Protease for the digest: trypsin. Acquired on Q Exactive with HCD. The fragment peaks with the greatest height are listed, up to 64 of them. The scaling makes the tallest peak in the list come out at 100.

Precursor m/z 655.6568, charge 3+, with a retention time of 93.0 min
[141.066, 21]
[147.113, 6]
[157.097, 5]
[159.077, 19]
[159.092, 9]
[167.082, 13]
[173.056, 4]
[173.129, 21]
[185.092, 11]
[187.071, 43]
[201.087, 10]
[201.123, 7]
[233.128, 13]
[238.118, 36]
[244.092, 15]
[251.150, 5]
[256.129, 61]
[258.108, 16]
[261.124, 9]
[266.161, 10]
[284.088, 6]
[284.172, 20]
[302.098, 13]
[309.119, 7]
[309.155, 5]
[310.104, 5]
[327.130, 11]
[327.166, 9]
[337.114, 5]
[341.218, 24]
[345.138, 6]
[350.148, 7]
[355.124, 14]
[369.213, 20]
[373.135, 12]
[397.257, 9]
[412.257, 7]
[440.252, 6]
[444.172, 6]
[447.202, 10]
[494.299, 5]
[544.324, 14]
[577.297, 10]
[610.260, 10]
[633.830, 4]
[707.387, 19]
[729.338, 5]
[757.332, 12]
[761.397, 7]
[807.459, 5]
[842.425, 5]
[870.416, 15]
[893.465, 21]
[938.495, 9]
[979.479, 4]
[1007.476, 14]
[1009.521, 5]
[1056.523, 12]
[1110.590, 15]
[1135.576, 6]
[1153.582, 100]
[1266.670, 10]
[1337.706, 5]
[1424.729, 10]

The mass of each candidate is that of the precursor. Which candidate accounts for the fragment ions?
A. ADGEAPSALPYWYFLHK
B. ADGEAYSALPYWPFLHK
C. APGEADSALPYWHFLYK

Result: A, ADGEAPSALPYWYFLHK.

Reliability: secure, 99%
Fragment ions: y1 147.113 | y2 284.172 | y3 397.257 | y4 544.324 | y5 707.387 | y6 893.465 | y7 1056.523 | y8 1153.582 | y8(2+) 577.297 | y9 1266.670 | y9(2+) 633.830 | y10 1337.706 | y11 1424.729 | y12(2+) 761.397 | b2 187.071 | b3 244.092 | b4 373.135 | b5 444.172 | y2-18 266.161 | b4-18 355.124 | a2 159.077 | a4 345.138 | internal PS-28 157.097 | internal PS-18 167.082 | internal DG 173.056 | internal PS 185.092 | internal EA 201.087 | internal PY-28 233.128 | internal APS-18 238.118 | internal LH 251.150 | internal APS 256.129 | internal GEA 258.108 | internal PY 261.124 | internal DGE-18 284.088 | internal DGE 302.098 | internal APSA 327.166 | internal YW 350.148 | internal PSAL 369.213 | internal PYW 447.202 | internal PYWYF 757.332 | internal PYWYFL 870.416 | imm. W 159.092